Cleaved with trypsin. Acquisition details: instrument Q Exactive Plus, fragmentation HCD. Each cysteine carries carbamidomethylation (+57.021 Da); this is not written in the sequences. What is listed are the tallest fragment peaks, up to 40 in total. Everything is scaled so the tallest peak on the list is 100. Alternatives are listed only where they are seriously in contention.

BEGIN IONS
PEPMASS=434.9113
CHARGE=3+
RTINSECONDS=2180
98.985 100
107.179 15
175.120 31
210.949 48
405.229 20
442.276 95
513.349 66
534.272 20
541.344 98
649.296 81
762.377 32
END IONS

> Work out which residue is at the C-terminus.
R, that is, arginine.

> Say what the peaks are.
175.120 is y1 | 405.229 is y3 | 442.276 is b4 | 513.349 is a5 | 534.272 is y4 | 541.344 is b5 | 649.296 is y5 | 762.377 is y6

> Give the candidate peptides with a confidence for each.
  RATIVLDEMVR (confident, 99%)